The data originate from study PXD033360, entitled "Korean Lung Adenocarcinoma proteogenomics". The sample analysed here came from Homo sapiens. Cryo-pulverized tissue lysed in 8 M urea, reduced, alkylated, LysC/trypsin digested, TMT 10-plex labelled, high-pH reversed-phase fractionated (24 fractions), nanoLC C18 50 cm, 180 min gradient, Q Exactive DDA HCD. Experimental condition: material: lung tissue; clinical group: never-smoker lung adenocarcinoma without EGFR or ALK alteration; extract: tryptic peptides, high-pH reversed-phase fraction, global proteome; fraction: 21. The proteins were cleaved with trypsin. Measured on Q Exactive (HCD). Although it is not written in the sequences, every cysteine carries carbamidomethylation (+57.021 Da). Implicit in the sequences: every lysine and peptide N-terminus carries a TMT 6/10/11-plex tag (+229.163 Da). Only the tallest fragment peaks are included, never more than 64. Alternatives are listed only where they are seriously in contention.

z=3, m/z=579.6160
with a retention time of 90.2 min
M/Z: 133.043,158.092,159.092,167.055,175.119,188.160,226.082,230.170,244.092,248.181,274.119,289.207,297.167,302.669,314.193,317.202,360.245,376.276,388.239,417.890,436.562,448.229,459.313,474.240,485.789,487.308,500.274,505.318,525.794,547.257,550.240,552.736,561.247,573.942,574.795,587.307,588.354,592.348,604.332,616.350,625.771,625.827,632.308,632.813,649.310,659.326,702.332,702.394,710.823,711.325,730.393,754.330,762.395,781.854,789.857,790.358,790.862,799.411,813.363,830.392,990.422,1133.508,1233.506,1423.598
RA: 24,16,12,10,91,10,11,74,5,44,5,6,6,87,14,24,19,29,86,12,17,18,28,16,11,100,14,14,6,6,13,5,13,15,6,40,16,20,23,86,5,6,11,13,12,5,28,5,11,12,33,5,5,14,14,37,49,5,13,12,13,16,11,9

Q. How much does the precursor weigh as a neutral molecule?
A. First m/z − 1.00728, then × 3: 1735.826 Da.

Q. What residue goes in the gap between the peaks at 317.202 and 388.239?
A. The two peaks differ by 71.037; this matches alanine (A), residue mass 71.037.

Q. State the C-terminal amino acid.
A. R, that is, arginine.

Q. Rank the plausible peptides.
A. SAVENCQDSWRR 0.99

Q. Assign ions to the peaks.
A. 487.308 b3; 175.119 y1; 302.669 y4²⁺; 616.350 b4; 388.239 b2; 230.170 whole tag; 587.307 y4-NH3; 730.393 b5; 702.332 y5-NH3; 459.313 a3; 317.202 b1; 133.043 Imm-C(cam); 604.332 y4; 360.245 a2; 158.092 y1-NH3; 1133.508 b8; 588.354 a4; 573.942 parent-NH3³⁺; 314.193 y2-NH3; 500.274 y3-NH3; 561.247 y8²⁺; 990.422 y7-NH3; 830.392 y6-NH3; 711.325 y11²⁺ 13C; 159.092 Imm-W; 1233.506 y9-NH3; 710.823 y11²⁺; 226.082 internal EN-H2O; 289.207 a1; 702.394 a5; 625.771 y9²⁺; 244.092 internal EN; 552.736 y8-NH3²⁺; 274.119 internal SW